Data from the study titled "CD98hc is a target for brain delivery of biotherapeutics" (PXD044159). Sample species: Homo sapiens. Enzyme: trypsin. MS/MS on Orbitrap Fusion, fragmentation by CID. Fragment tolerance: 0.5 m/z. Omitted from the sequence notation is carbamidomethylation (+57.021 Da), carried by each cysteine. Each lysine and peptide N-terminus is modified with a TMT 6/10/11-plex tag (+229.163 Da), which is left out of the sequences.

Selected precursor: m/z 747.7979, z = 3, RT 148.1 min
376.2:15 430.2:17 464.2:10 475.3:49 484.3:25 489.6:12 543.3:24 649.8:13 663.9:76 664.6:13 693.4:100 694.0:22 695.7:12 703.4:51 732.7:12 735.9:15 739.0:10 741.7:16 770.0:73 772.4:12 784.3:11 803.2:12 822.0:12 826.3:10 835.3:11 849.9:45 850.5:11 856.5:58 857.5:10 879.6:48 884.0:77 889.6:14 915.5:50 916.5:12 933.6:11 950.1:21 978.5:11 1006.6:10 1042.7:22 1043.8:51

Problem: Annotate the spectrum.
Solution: 376.2 is y1+, 475.3 is y2+, 703.4 is y4+, 915.5 is y6+, 693.4 is y8++, 849.9 is y11++, 950.1 is y13++, 430.2 is b2+, 543.3 is b3+, 856.5 is b6+, 663.9 is b8++, 770.0 is b10++, 884.0 is b12++, 933.6 is b13++, 857.5 is b6+ isotope, 916.5 is y6+ isotope

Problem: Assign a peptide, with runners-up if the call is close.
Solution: LSLPTDLKPDLDVK [90%]

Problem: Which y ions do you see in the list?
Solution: y1, y2, y4, y6, y8, y11 and y13.

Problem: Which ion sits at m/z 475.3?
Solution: The ion observed at m/z 475.3 is y2+. It represents the last 2 residues (VK), charge 1+.

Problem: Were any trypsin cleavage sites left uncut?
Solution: Missed cleavages: none.